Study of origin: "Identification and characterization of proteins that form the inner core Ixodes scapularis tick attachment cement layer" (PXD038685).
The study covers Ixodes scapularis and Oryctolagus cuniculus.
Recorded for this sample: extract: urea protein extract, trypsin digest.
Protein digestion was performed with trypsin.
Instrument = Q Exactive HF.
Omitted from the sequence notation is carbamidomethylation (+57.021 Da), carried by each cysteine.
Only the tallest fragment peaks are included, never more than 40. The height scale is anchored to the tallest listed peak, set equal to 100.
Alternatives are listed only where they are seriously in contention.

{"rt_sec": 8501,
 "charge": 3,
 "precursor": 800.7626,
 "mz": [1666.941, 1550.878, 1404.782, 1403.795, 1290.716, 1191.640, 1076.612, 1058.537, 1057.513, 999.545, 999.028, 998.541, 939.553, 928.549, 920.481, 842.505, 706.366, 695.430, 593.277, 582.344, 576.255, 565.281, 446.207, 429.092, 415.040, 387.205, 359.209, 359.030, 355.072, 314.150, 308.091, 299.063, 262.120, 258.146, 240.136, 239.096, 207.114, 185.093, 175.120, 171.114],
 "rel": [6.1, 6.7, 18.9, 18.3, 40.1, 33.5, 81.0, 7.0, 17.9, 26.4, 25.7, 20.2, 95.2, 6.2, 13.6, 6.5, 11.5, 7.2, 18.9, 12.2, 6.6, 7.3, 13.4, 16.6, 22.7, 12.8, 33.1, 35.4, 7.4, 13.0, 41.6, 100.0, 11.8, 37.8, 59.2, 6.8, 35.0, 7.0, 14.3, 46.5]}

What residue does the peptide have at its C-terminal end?
Arginine, written R.

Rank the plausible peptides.
VASFPSFNFIVDHPFLFFIR (confident)

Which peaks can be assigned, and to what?
939.553 y7; 1076.612 y8; 240.136 b3-H2O; 171.114 b2; 1290.716 y10; 258.146 b3; 1191.640 y9; 998.541 y16 2+; 593.277 int(PSFNF); 1403.795 y11; 175.120 y1; 446.207 int(PSFN); 387.205 b4-H2O; 582.344 y4; 262.120 int(FN); 706.366 int(PSFNFI); 695.430 y5; 185.093 int(PS); 1550.878 y12; 842.505 y6

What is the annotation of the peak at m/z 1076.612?
The m/z 1076.612 peak is y8, meaning the last 8 residues (HPFLFFIR), charge 1+.